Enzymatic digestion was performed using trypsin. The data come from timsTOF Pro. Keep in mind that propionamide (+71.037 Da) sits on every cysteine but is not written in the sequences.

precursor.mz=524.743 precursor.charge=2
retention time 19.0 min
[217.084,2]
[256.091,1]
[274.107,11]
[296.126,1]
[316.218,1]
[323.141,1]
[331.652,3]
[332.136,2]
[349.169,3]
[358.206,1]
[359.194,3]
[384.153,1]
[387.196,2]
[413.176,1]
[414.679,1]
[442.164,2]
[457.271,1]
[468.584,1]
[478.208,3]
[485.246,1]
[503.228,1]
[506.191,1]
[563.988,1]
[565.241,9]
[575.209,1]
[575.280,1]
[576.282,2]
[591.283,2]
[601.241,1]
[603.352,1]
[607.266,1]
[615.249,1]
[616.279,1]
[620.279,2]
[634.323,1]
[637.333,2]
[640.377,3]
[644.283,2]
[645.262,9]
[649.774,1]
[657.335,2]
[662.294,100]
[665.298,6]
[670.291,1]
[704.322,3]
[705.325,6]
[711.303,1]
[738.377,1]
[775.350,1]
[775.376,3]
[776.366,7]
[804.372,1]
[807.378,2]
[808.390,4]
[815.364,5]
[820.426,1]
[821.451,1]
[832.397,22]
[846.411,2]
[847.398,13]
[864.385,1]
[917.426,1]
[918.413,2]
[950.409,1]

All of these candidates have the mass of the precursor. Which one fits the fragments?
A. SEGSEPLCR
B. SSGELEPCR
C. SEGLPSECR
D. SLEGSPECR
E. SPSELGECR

C fits best.

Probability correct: 99%
Fragment ions: 217.084 b2; 256.091 b3-H2O; 274.107 b3; 323.141 y5-NH3²⁺; 331.652 y5²⁺; 332.136 y2-NH3; 349.169 y2; 478.208 y3; 565.241 y4; 644.283 y5-H2O; 645.262 y5-NH3; 662.294 y5; 775.376 y6; 815.364 y7-NH3; 832.397 y7